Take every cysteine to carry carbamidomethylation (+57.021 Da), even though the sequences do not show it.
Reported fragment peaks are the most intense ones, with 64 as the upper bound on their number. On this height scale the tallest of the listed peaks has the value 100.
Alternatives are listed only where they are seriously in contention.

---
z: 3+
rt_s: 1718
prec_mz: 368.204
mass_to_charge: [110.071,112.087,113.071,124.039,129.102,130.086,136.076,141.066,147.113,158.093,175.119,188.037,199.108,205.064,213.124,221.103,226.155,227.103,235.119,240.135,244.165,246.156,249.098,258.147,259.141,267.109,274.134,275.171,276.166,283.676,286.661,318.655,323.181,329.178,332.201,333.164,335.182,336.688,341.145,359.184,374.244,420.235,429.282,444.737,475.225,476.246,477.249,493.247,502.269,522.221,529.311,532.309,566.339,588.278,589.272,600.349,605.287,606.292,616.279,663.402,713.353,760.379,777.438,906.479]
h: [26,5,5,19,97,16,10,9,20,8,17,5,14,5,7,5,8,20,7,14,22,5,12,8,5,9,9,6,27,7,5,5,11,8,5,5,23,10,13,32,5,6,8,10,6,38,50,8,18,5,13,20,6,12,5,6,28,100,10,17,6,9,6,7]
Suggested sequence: VPQ[+0.9840]NPHGKPK (80%); alternatively VPQN[+0.9840]PHGKPK (15%)
From protein: Nucleolin (Ncl, P09405) | Location: 515-524 | Taxon: Mus musculus | Observed mass: 1101.590 Da
Assignments for the leading candidate: 147.113: y1 | 244.165: y2 | 429.282: y4 | 566.339: y5 | 283.676: y5++ | 332.201: y6++ | 777.438: y7 | 906.479: y8 | 502.269: y9++ | 335.182: y9+++ | 129.102: y1-H2O | 130.086: y1-NH3 | 226.155: y2-H2O | 110.071: Imm-H

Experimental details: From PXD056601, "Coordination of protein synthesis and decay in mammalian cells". The biological material was derived from Mus musculus. The proteins had been digested by trypsin. Which instrument and fragmentation? Orbitrap Exploris 480 and HCD.